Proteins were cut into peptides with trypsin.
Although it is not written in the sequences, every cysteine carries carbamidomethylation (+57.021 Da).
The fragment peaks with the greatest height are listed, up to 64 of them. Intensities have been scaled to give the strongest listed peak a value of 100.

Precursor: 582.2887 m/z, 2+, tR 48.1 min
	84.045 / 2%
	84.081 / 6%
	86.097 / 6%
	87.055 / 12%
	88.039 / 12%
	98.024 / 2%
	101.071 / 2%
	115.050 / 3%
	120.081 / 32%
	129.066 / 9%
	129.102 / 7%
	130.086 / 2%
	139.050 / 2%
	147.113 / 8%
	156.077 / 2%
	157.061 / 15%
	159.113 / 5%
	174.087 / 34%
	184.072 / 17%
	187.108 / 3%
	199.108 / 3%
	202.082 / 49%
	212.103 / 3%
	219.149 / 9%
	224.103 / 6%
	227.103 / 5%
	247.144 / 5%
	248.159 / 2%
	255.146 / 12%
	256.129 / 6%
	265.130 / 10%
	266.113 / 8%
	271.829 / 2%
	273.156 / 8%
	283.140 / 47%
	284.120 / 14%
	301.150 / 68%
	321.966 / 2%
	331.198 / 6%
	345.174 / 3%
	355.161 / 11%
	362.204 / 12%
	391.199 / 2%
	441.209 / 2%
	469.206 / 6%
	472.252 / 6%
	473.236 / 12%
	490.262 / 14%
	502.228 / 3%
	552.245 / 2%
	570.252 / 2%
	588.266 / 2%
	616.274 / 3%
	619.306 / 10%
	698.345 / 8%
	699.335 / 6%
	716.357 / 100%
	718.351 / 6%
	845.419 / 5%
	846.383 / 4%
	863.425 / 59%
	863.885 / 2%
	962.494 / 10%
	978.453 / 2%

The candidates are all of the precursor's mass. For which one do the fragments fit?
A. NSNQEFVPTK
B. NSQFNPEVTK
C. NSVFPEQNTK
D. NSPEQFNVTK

Pick C, NSVFPEQNTK.

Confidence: 99%
Peak labels: y_6 = 716.357; b_3 = 301.150; y_7 = 863.425; b_2 = 202.082; b_3-H2O = 283.140; a_2 = 174.087; immonium F = 120.081; b_2-H2O = 184.072; y_4 = 490.262; b_3-NH3 = 284.120; a_1 = 87.055; y_3 = 362.204; y_4-NH3 = 473.236; internal PEQ = 355.161; y_8 = 962.494; y_5 = 619.306; internal VF-CO = 219.149; y_6-H2O = 698.345; a_3 = 273.156; y_1 = 147.113; y_1-H2O = 129.102; internal PEQN = 469.206; y_4-H2O = 472.252; immonium K-NH3 = 84.081; y_6-NH3 = 699.335; internal SV-CO = 159.113; internal VF = 247.144; internal PE = 227.103; y_7-H2O = 845.419; internal FPEQ = 502.228; internal PE-CO = 199.108; internal SV = 187.108; y_3-NH3 = 345.174; immonium E-H2O = 84.045; internal PEQNT = 570.252; y_2 = 248.159; immonium Q = 101.071; y_1-NH3 = 130.086